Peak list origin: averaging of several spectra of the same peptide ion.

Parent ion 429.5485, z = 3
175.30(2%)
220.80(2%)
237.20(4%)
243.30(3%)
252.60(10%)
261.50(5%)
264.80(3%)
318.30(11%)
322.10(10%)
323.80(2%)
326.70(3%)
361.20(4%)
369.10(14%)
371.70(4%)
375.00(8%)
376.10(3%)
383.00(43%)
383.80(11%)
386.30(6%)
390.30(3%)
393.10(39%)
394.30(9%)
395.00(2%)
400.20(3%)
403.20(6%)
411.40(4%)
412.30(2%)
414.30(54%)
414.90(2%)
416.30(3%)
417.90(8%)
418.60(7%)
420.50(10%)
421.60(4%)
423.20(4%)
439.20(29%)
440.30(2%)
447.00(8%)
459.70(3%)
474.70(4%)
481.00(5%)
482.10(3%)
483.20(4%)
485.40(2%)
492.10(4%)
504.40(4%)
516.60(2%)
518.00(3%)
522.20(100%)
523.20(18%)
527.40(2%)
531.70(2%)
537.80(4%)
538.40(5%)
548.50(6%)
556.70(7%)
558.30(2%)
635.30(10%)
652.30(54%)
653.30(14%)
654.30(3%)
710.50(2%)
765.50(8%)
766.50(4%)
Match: HVPFGNIEAM[Oxidation]R
Match probability: 0.99
Formula: C56H87N17O16S
Monoisotopic mass: 1285.6237 Da
Intensity explained: 60%
Bonds covered: 7 of 10
Order not fixed by the main ion series: H1-V2, P3-G5
Peak labels:
y4 522.20
b6 652.30
b7^2 383.00
y3 393.10
b8-NH3^2 or b8-H2O^2 439.20
y4 isotope 523.20
b6 isotope 653.30
y5^2 318.30
y2 322.10
y5 635.30
y3 isotope 394.30
b7 765.50
b10^2 556.70
b5 538.40
b9^2 483.20
b2 237.20
b7 isotope 766.50
b6^2 326.70

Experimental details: Material from Escherichia coli was analysed. The method of fragmentation was CID. Fragment masses are of low resolution, good to about 0.5 m/z.